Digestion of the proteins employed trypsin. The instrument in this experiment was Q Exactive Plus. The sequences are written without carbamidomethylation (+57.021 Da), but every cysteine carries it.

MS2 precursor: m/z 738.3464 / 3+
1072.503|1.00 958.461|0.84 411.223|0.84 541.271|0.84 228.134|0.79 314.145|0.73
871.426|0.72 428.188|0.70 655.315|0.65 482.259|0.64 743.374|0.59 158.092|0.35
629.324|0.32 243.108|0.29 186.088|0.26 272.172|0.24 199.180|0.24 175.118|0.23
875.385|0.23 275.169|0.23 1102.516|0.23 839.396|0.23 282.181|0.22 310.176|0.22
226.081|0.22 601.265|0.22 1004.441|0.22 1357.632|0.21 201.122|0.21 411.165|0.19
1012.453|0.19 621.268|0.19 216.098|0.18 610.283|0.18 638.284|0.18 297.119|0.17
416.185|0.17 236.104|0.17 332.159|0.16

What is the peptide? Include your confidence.
  NAQNINPSSSQNSQNFATYK (prob. 99%)

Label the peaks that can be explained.
a2 158.092
b2 186.088
int SQ 216.098
int NI 228.134
int QN 243.108
b3-NH3 297.119
y2 310.176
b3 314.145
b4-NH3 411.165
y3 411.223
b4 428.188
y4 482.259
b5 541.271
y5 629.324
b6-NH3 638.284
b6 655.315
y6 743.374
b8 839.396
y7 871.426
y8 958.461
y9 1072.503

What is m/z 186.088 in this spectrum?
The annotation at m/z 186.088 is b2, which stands for the first 2 residues (NA), charge 1+.

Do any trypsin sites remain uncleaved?
Zero missed sites.

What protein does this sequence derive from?
Glutamate receptor 2 (Gria2, P23819), residues 851 to 870.